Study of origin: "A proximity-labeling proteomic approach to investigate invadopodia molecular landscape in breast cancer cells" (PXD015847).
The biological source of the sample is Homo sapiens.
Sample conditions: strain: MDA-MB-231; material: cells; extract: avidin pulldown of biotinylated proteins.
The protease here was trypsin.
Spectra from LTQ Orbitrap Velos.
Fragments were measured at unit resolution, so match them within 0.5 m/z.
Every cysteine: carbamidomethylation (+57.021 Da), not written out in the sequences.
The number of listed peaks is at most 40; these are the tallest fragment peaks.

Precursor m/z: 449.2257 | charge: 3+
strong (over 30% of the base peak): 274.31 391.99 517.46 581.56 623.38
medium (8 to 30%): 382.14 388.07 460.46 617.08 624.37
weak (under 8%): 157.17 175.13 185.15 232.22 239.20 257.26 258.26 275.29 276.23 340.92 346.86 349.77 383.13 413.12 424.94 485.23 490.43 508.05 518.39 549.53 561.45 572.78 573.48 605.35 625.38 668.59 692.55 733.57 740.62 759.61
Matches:
- LAQNARPM[Oxidation]TDGR [98%]
Mods: oxidation on M8
Error: -1.2 ppm
Cleavages seen: 8 of 11
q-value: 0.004
From protein: Protein FAM83G (FAM83G, A6ND36)
Protein positions: 763-774
Order not fixed by the main ion series: P7-D10
Marked peaks: 175.13: y_1, 232.22: y_2, 346.86: y_6++, 424.94: y_7++, 460.46: y_8++, 517.46: y_9++, 581.56: y_10++, 388.07: y_10+++, 617.08: y_11++, 185.15: b_2, 382.14: y_10-H2O+++